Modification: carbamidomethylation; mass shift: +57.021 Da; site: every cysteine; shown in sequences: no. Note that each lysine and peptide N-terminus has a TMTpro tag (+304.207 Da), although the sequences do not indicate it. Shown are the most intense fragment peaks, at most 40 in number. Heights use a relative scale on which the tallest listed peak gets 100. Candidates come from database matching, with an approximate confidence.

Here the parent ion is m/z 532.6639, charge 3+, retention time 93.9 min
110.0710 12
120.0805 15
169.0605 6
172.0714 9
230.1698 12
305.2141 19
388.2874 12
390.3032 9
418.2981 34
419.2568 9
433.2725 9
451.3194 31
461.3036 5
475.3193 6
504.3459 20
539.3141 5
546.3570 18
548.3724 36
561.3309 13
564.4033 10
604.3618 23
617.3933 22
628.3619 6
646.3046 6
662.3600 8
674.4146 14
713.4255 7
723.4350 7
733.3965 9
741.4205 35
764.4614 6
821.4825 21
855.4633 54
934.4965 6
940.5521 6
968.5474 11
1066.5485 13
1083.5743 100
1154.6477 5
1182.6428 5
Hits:
- LQAFGLNPK (firm)
Chemical formula: C62[13C]14H124N14[15N]4O18
Monoisotopic mass: 1594.9692 Da
Share of listed intensity explained: 32%
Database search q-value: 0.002
From protein: Protein KRI1 homolog (Kri1, Q8VDQ9)
Protein positions: 678-686
Organism: Mus musculus
Ions assigned: 548.3724 = y2, 418.2981 = b1, 451.3194 = y1, 617.3933 = b3, 821.4825 = b5, 305.2141 = cleaved tag, 546.3570 = b2, 120.0805 = Imm-F, 390.3032 = a1, 764.4614 = b4

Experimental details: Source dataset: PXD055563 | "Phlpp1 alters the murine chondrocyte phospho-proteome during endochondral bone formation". The specimen is from Mus musculus. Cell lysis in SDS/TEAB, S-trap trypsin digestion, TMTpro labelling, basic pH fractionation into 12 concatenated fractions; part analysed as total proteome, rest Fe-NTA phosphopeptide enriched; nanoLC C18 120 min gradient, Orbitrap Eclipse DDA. The sample: material: chondrocytes; extract: total protein (unenriched); fraction: 12. Enzyme: trypsin.